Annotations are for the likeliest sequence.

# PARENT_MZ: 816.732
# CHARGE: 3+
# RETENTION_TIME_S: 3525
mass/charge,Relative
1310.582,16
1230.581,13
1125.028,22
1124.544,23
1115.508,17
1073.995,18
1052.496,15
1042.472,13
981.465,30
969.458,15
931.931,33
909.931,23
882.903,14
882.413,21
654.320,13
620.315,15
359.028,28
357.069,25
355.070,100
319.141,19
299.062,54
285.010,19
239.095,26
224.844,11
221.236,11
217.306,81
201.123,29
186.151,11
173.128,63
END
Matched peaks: 882.413 = y15++, 931.931 = y16++, 981.465 = y17++, 1073.995 = y19++, 1124.544 = y20++, 201.123 = b2+, 173.128 = a2+
Best match: TVTNAVVTVPAYFNDSQRQATK with a calcium ion in place of two protons (+37.947 Da) (unlocalised) (confidence 0.40); else anything else (confidence 0.60)
Neutral mass: 2447.174 Da

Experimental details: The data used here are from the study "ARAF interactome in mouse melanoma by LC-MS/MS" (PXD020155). organism=Mus musculus. Recorded for this sample: strain: NRAS-mutated mouse melanoma cells; material: cultured melanoma cells; medium: HAM F-12 with 10% fetal bovine serum; extract: anti-ARAF immunoprecipitation, on-bead tryptic digest. Digestion: trypsin. Recorded with HCD fragmentation (instrument: Q Exactive HF-X).